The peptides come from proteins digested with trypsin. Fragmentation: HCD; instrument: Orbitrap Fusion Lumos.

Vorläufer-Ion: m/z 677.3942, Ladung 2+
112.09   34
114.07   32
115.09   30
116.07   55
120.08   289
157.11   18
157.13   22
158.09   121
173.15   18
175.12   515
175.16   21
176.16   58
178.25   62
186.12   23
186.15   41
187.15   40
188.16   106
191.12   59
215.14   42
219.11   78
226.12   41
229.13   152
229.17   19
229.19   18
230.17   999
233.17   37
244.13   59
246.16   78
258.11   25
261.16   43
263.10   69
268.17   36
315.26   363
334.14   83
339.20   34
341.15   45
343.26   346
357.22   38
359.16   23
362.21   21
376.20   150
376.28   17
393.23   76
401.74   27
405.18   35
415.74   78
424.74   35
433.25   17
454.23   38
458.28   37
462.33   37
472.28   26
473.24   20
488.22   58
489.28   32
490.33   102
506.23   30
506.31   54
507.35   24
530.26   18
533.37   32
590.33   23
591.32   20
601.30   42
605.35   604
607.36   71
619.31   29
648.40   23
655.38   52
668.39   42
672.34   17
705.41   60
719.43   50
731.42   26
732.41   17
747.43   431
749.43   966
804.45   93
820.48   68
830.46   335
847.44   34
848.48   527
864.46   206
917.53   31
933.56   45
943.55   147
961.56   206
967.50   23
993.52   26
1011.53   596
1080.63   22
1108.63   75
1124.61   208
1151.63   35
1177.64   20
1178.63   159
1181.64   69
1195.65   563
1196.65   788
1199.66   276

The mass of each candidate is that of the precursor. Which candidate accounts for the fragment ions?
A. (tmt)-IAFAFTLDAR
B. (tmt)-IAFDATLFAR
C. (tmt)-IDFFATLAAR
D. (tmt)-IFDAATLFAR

(tmt)-IFDAATLFAR, listed as D. b and y ions matched in the spectrum: 5 for A, 11 for B, 8 for C and 15 for D.

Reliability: 0.99
Peak assignments: 175.12 y1; 246.16 y2; 393.23 y3; 506.31 y4; 607.36 y5; 749.43 y7; 864.46 y8; 1011.53 y9; 343.26 b1; 490.33 b2; 605.35 b3; 747.43 b5; 848.48 b6; 961.56 b7; 1108.63 b8; 157.11 y1-H2O; 158.09 y1-NH3; 229.13 y2-NH3; 376.20 y3-NH3; 489.28 y4-NH3; 590.33 y5-NH3; 731.42 y7-H2O; 732.41 y7-NH3; 847.44 y8-NH3; 993.52 y9-H2O; 830.46 b6-H2O; 943.55 b7-H2O; 315.26 a1; 462.33 a2; 719.43 a5; 820.48 a6; 933.56 a7; 1080.63 a8; 668.39 precursor-H2O(2+); 187.15 internal TL-CO; 191.12 internal FA-CO; 215.14 internal TL; 219.11 internal FA; 226.12 internal AAT-H2O; 233.17 internal LF-CO; 244.13 internal AAT; 258.11 internal DAA; 261.16 internal LF; 263.10 internal FD; 334.14 internal FDA; 357.22 internal AATL; 359.16 internal DAAT; 362.21 internal TLF; 405.18 internal FDAA; 433.25 internal ATLF; 112.09 immonium R-NH3; 120.08 immonium F; 230.17 tag ion